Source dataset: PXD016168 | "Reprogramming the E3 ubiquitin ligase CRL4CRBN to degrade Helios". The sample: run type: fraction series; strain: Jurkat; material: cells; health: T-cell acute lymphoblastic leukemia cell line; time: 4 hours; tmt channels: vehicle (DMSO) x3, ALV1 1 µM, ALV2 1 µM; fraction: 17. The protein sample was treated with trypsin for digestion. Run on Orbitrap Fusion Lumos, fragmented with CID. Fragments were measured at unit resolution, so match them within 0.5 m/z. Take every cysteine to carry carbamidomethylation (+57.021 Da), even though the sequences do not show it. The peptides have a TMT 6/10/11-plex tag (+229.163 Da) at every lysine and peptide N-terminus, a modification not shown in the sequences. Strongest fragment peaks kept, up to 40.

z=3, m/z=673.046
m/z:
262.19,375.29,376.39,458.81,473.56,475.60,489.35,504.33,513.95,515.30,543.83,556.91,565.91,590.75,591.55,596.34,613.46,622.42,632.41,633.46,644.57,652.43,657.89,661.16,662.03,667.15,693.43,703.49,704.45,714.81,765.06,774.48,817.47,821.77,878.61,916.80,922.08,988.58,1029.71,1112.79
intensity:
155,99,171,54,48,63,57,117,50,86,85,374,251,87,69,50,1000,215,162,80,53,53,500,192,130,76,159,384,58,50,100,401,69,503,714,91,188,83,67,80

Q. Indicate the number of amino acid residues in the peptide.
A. The peptide is 16 residues long.

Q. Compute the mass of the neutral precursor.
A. Applying (m/z − 1.00728) × 3 yields 2016.116 Da.

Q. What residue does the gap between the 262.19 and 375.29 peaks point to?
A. They sit 113.10 apart, and that matches leucine or isoleucine (L/I) (residue mass 113.08).

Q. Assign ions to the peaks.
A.
m/z 262.19: y2
m/z 375.29: y3
m/z 458.81: b6++
m/z 504.33: y4
m/z 556.91: b8-H2O++
m/z 565.91: b8++
m/z 613.46: b9-H2O++
m/z 622.42: b9++
m/z 632.41: y5
m/z 633.46: y5 13C
m/z 657.89: b10++
m/z 667.15: parent-H2O+++
m/z 693.43: b11++
m/z 703.49: y6
m/z 704.45: y6 13C
m/z 774.48: y7
m/z 817.47: b5
m/z 821.77: b13++
m/z 878.61: b14++
m/z 922.08: b15++
m/z 988.58: y9
m/z 1029.71: b7

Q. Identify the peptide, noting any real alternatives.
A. MDILDVLTLAAQELSR
Chance of being right: 99%

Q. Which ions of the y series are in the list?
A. y2, y3, y4, y5, y6, y7 and y9.

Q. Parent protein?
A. Telomere length regulation protein TEL2 homolog (TELO2, Q9Y4R8), residues 610 to 625.

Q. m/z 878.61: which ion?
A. That's b14++ at m/z 878.61, in other words the first 14 residues (MDILDVLTLAAQEL), charge 2+.

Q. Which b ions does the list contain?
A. b5, b6, b7, b8, b9, b10, b11, b13, b14 and b15.